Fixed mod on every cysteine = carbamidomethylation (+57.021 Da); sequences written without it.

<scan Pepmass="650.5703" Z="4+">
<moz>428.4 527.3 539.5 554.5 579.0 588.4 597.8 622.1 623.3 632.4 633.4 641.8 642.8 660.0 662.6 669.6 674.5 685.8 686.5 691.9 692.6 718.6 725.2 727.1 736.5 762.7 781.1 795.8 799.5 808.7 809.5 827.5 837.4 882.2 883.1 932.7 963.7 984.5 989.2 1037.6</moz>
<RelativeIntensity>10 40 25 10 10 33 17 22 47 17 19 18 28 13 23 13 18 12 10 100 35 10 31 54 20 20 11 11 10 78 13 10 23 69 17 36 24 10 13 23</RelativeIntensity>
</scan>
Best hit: GGAELVFYFYEESNKELESFLK 0.99
PTMs: none | Elemental formula: C122H175N25O38 | Intensity explained: 66% | Bond coverage: 11 of 21 | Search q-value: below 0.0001 | Stretches of unproven order: G1-E4, E12-S13, N14-E16, E18-K22
Matched peaks: b5 428.4, b6 527.3, y9 2+ 554.5, y14 3+ 588.4, y5 623.3, y11 2+ 662.6, b7 674.5, y16 3+ 691.9, y17 3+ 725.2, y12 2+ 727.1, y6 736.5, y18 3+ 762.7, y13 2+ 808.7, b8 837.4, y14 2+ 882.2, b16 2+ 932.7, y15 2+ 963.7, b9 984.5, b17 2+ 989.2

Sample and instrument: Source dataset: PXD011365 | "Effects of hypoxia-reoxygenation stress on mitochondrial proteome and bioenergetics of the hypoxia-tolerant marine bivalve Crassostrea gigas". The sample originates from Magallana gigas. Recorded for this sample: material: gill mitochondria; extract: phosphoprotein-enriched mitochondrial proteins. The peptides come from proteins digested with trypsin. Fragment tolerance: 0.5 m/z.